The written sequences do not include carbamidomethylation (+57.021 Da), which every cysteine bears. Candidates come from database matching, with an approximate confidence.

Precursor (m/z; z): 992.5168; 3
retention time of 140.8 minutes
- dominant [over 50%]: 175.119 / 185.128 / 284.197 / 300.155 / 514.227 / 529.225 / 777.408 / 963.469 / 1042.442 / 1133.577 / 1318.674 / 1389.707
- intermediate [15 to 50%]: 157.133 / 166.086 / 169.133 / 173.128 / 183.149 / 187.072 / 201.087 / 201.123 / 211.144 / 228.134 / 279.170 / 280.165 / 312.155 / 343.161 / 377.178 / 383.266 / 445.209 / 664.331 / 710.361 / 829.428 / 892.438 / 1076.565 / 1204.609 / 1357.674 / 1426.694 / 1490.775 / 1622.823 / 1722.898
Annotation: y1 +R at 175.119, y3 +SD at 377.178, y6 +SSL at 664.331, y7 +I at 777.408, y8 +D at 892.438, y9 +A at 963.469, y10 +I at 1076.565, y11 +G at 1133.577, y12 +A at 1204.609, y13 +N at 1318.674, y14 +A at 1389.707, b2 +AI at 185.128, b3 +V at 284.197, b4 +V at 383.266, b8 at 829.428, b7-H2O at 710.361, a2 at 157.133, int LS-CO at 173.128, int AD at 187.072, int AE at 201.087, int LS at 201.123, int IAD at 300.155, int PFAE at 445.209
What it could be:
1. AIVVESETPFAELSIANAGIADISSLSDR - 0.90
Formula: C129H211N33O47
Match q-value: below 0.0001
Species: Ruegeria pomeroyi
Precursor neutral mass: 2974.529 Da
Order not fixed by the main ion series: A1-I2, E5-T8, P9-I15, S24-L26, S27-D28

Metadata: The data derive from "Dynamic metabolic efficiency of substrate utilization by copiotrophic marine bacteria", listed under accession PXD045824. The study covers Alteromonas macleodii and Ruegeria pomeroyi DSS-3. Conditions of this sample: strain: DSS-3; material: cells; medium: acetate. Protease used: trypsin. MS instrument: Orbitrap Fusion.